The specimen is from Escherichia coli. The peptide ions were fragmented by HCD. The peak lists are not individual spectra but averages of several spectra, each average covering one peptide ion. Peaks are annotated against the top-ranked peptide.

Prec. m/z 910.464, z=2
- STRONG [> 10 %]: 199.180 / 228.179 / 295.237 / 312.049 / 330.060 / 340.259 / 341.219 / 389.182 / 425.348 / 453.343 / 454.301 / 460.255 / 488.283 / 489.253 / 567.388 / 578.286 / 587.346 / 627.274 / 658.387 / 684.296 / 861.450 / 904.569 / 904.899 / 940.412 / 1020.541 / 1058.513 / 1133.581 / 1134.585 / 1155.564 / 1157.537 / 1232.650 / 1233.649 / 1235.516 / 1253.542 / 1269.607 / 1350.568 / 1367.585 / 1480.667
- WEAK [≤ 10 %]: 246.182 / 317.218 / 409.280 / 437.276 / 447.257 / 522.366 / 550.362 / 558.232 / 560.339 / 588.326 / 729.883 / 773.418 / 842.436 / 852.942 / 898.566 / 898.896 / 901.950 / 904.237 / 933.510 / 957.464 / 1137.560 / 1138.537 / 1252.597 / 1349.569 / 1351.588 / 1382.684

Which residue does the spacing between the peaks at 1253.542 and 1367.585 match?
The gap amounts to 114.043; the matching residue is asparagine (N) at residue mass 114.043.

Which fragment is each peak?
y2 +VK 246.182; y3 +A 317.218; y5 +GN 488.283; y6 +V 587.346; y7 +A 658.387; y8 +D 773.418; y9 +S(+79.97) 940.412; y12 +PTD 1253.542; y12^2 627.274; y13 +N 1367.585; y13^2 684.296; y14 +I 1480.667; b3 +ILL 340.259; b4 +I 453.343; b5 +N 567.388; y9-H3PO4 842.436; y10-H3PO4 957.464; y11-H3PO4 1058.513; y12-H3PO4 1155.564; y12-H3PO4^2 578.286; y13-H3PO4 1269.607; y13-H2O 1349.569; y13-NH3 1350.568; y14-H3PO4 1382.684; b5-NH3 550.362; a2 199.180; a4 425.348; p-NH3^2 901.950; int LIN 341.219; int LLIN 454.301; y13-NH3 M+1 1351.588

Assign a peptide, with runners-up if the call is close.
ILLINPTDS(+79.97)DAVGNAVK
Conf.: confident